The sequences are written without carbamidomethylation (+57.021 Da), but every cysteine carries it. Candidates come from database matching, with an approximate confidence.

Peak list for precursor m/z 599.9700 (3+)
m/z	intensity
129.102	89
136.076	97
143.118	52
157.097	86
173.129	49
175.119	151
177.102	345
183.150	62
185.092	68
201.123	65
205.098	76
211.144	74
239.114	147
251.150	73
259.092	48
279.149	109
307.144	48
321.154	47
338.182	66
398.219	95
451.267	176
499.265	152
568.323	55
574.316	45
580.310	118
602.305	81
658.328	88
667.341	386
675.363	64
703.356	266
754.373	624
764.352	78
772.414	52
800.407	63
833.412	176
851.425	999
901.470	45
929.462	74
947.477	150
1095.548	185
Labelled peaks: y1 at 175.12, y2 at 338.18, y3 at 451.27, y4 at 580.31, y5 at 667.34, y6 at 754.37, y7 at 851.43, y9 at 1095.55, b2 at 205.10, b5 at 602.31, b6 at 703.36, b7 at 800.41, b8 at 947.48, y2-NH3 at 321.15, y7-H2O at 833.41, y11-H2O^2 at 658.33, b8-H2O at 929.46, a2 at 177.10, a5 at 574.32, a6 at 675.36, a7 at 772.41, int. PS-CO at 157.10, int. PS at 185.09, int. HT at 239.11, int. LH at 251.15, int. FLH at 398.22, int. FLHT at 499.27, immonium Y at 136.08
Candidate peptides:
#1 GFFLHTPFPSSEIYR, probability 99%
Calculated mass: 1796.8886 Da
Precursor mass error: -0.2 ppm
Matched intensity: 86%
Protein: Trehalose-6-phosphate synthase (BJF96_g4977, A0A366NMT1)
Location: 176-190
Residues whose order the peaks leave open: G1-F2, F3-H5

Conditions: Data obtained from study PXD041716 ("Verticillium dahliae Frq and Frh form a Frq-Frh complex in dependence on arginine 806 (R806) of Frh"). In terms of species, the sample is from Verticillium dahliae JR2. Protease: trypsin. Instrument for these spectra: Q Exactive HF. Charge deconvolution was applied to those fragments whose charge was readable.